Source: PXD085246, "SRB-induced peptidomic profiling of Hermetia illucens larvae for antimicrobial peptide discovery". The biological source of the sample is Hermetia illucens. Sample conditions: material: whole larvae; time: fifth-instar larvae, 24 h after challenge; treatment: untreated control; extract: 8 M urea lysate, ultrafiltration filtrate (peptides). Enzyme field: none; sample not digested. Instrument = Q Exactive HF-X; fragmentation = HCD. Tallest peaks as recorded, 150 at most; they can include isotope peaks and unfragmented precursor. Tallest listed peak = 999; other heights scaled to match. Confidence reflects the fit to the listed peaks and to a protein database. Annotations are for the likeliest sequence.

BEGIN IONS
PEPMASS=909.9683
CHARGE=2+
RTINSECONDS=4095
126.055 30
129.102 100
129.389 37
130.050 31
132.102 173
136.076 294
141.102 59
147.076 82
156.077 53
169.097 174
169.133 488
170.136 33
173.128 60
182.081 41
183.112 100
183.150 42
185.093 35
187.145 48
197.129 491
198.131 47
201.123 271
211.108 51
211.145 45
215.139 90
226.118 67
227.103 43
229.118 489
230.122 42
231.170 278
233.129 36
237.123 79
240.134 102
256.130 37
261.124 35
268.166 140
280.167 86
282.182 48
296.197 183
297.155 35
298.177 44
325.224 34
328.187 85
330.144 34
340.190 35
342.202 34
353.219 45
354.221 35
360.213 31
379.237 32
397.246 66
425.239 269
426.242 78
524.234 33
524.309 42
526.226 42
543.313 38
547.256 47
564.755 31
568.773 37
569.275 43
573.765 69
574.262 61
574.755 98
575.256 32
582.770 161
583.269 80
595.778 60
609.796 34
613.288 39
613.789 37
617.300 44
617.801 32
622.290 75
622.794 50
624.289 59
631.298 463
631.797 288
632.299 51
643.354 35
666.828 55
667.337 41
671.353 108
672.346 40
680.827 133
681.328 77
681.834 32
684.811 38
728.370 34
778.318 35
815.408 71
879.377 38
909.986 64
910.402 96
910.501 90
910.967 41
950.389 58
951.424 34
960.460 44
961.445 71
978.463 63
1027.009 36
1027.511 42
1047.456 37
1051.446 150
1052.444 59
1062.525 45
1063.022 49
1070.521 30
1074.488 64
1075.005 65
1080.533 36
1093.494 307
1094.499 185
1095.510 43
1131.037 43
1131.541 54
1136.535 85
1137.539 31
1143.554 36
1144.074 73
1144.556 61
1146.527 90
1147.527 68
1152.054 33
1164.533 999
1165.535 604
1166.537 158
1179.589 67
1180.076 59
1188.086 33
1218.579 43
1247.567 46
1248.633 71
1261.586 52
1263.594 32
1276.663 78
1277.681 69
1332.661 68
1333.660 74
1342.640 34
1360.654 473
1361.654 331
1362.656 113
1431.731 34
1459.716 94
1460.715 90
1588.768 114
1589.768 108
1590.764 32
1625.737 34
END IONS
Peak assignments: y1 +L (132.102), y2 +V (231.170), y3 +E (360.213), b2 +IT (215.139), b6 (671.353), b7 +G (728.370), b8 +S (815.408), b9 +Y (978.463), b10 +D (1093.494), b10^2 (547.256), b11 +A (1164.533), b11^2 (582.770), b12 +P (1261.586), b12^2 (631.298), b13 +V (1360.654), b13^2 (680.827), b14 +V (1459.716), b15 +E (1588.768), y3-H2O (342.202), b2-H2O (197.129), b3-H2O (298.177), b9-H2O (960.460), b11-H2O (1146.527), b11-H2O^2 (573.765), b12-H2O^2 (622.290), b13-H2O (1342.640), a2 (187.145), a6 (643.354), a11 (1136.535), a13 (1332.661), a14 (1431.731), int AP-CO (141.102), int AP (169.097), int VE-CO (201.123), int VE-H2O (211.108), int VE (229.118), int APV (268.166), int PVV (296.197), int VVE (328.187), int PVVE (425.239), int PVVEV (524.309), immonium Y (136.076), b2-H2O 13C (198.131), int VE 13C (230.122), int PVVE 13C (426.242), b11-H2O^2 13C (574.262), b11^2 13C (583.269), b12-H2O^2 13C (622.794), b12^2 13C (631.797), b12^2 13C2 (632.299), b13^2 13C (681.328), b13^2 13C2 (681.834), b10 13C (1094.499), b10 13C2 (1095.510), a11 13C (1137.539), b11-H2O 13C (1147.527), b11 13C (1165.535), b11 13C2 (1166.537), a13 13C (1333.660), b13 13C (1361.654), b13 13C2 (1362.656), b14 13C (1460.715), b15 13C (1589.768), b15 13C2 (1590.764)
Putative IDs:
#1 ITTAFHGSYDAPVVEVL [almost certain, 99%]
Monoisotopic mass: 1817.9200 Da; Explained intensity: 66%; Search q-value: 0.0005; Protein: Uncharacterized protein (HERILL_LOCUS4693, A0A7R8UJ40); Protein's organism: Hermetia illucens